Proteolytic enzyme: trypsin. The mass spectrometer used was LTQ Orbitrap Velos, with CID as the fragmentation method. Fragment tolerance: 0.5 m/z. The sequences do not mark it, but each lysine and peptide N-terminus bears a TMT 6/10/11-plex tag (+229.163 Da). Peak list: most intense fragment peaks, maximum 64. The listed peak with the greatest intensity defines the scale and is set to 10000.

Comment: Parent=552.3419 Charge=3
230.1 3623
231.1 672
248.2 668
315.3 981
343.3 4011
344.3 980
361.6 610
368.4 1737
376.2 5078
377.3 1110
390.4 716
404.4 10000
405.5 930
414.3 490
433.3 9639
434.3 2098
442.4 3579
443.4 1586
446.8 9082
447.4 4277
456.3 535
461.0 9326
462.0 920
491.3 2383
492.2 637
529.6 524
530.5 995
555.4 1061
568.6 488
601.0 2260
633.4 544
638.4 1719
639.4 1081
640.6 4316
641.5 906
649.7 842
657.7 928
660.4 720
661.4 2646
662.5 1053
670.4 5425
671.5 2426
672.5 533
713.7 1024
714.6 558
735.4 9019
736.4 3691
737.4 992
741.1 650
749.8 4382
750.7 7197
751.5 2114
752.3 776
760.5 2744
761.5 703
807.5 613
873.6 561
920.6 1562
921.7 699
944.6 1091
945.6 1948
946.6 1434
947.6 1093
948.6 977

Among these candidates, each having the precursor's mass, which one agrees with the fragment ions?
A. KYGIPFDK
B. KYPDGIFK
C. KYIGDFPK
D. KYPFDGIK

Pick A, KYGIPFDK. b and y ions matched: 11 for A, 4 for B, 7 for C and 6 for D.

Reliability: confident
Fragment assignments: 368.4 (y4++), 376.2 (y1+), 377.3 (y1+ isotope), 404.4 (b3++), 461.0 (b4++), 491.3 (y2+), 492.2 (y2+ isotope), 638.4 (y3+), 640.6 (b7++), 735.4 (y4+), 736.4 (y4+ isotope), 807.5 (b3+), 920.6 (b4+), 921.7 (b4+ isotope)